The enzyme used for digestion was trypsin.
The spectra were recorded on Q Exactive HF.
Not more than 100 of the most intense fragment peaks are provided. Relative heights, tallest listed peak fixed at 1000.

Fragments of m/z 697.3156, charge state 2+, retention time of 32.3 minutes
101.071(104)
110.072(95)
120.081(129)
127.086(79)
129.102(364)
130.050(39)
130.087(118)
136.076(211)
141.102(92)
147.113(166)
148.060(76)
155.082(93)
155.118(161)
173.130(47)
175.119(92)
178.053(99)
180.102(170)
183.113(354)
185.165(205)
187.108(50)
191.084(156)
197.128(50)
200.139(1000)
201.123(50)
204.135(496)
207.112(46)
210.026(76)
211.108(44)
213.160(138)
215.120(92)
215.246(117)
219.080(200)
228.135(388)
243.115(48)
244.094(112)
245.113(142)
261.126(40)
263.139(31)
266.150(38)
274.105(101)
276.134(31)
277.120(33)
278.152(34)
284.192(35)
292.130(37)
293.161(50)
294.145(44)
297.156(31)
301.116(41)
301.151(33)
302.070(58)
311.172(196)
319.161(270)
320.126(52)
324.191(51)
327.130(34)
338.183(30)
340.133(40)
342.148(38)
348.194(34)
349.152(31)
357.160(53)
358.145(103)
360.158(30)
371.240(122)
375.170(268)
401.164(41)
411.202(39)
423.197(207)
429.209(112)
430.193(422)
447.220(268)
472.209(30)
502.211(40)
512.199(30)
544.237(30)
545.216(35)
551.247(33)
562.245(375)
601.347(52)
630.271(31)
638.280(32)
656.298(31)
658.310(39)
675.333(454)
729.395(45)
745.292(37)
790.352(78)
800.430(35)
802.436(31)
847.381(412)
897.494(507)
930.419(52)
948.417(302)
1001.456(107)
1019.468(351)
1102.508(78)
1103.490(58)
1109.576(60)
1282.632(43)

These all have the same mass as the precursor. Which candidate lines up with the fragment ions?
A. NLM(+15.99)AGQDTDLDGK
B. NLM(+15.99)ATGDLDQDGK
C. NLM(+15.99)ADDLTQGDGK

Which one? B, NLM(+15.99)ATGDLDQDGK.

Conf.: confident, 99%
Explained peaks: 101.071: immonium Q, 129.102: y1-18, 130.087: y1-17, 147.113: y1, 187.108: y2-17, 191.084: M(+15.99)A-28 internal, 200.139: a2, 204.135: y2, 211.108: b2-17, 219.080: M(+15.99)A internal, 228.135: b2, 244.094: DQ internal, 261.126: LM(+15.99) internal, 274.105: TGD internal, 301.116: QDG internal, 301.151: y3-18, 311.172: b3-64, 319.161: y3, 320.126: M(+15.99)AT internal, 357.160: b3-18, 358.145: b3-17, 375.170: b3, 401.164: GDLD internal, 429.209: y4-18, 430.193: y4-17, 447.220: y4, 544.237: y5-18, 545.216: y5-17, 562.245: y5, 658.310: y6-17, 675.333: y6, 790.352: y7, 847.381: y8, 930.419: y9-18, 948.417: y9, 1001.456: y10-18, 1019.468: y10, 1102.508: y11-64